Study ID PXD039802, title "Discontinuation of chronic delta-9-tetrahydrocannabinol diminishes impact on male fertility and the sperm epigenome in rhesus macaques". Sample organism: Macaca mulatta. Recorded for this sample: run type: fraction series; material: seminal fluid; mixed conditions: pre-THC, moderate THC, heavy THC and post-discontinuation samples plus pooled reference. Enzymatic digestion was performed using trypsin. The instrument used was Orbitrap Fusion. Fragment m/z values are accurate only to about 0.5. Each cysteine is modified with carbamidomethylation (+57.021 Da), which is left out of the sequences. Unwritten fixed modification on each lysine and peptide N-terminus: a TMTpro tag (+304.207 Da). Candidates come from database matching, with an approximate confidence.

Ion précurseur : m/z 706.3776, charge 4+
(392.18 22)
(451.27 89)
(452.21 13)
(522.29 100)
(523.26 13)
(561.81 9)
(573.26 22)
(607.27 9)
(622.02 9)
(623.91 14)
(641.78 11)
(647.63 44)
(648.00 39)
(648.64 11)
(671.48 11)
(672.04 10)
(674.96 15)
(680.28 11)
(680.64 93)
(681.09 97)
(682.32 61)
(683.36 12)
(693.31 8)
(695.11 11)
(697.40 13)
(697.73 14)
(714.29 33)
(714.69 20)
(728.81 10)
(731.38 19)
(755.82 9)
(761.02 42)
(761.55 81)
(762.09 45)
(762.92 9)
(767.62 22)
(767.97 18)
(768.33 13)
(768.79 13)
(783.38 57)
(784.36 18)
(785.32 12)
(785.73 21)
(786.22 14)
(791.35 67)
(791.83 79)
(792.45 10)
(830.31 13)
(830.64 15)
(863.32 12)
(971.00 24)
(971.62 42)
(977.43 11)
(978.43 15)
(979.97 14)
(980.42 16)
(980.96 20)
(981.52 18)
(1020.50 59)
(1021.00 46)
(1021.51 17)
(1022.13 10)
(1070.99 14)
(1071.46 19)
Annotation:
ion	m/z
y1 +K	451.27
y2 +A	522.29
y4 +TC	783.38
b8 2+	607.27
b9 2+ +Q	671.48
b10 2+ +D	728.81
b15 2+	971.00
b16 2+ +V	1020.50
b17 2+ +T	1070.99
y1 iso1	452.21
y2 iso1	523.26
Leading candidate: HISCNALLQDNIADAVTCAK (prob. 90%)
Formula: C107[13C]14H202N30[15N]4O38S2
Calculated monoisotopic mass: 2821.4712 Da
Mass error: +3.6 ppm
Intensity explained: 23%
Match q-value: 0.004
Protein: Lysozyme C (LYZ, P30201)
Residues: 96-115
Organism: Macaca mulatta